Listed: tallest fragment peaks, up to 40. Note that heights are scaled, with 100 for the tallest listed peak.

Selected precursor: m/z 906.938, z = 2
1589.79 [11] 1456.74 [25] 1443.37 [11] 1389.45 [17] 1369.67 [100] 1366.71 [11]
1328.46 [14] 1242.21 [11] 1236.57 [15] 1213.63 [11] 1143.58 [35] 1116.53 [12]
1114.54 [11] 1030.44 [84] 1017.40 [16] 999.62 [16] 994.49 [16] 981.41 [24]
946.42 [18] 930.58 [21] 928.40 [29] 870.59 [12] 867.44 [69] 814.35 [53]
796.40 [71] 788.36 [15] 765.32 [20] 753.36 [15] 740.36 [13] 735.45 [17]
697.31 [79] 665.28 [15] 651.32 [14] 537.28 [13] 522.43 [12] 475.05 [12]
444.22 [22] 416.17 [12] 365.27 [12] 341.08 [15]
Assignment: QEVSPELYAVC[+57.0215]QYAR (near certain)
Modified residues: carbamidomethylation on C11 | Formula: C79H121N21O26S | Calculated mass: 1811.8512 Da | Matched intensity: 60% | Bond coverage: 8 of 14 | Neutral mass: 1811.861 Da | Residues whose order the peaks leave open: Q1-V3, P5-E6, Q12-R15
Interpreted peaks: 1369.67 = y11; 1030.44 = y8; 697.31 = y5; 796.40 = y6; 867.44 = y7; 1143.58 = y9; 928.40 = b8-H2O; 1456.74 = y12; 444.22 = b4; 765.32 = b7-H2O; 946.42 = b8; 1017.40 = b9; 537.28 = y4; 1116.53 = b10; 416.17 = a4

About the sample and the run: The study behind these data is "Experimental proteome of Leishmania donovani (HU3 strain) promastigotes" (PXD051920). The sample derives from Leishmania donovani. Deep proteome profiling of Leishmania donovani HU3 promastigotes used for proteogenomic re-annotation of the genome, including new protein-coding genes, N-terminal extensions and post-translational modifications. A single cultured sample was digested by different procedures (S-Trap or in-gel, trypsin or chymotrypsin) and analysed by LC-MS/MS; there are no experimental groups. Experimental condition: strain: HU3; material: promastigote cells; time: mid-logarithmic growth phase; medium: RPMI with 10% fetal bovine serum and hemin. Proteolytic enzyme: trypsin. The instrument used was LTQ Orbitrap Velos. Low-resolution MS/MS; allow 0.5 m/z on fragment masses.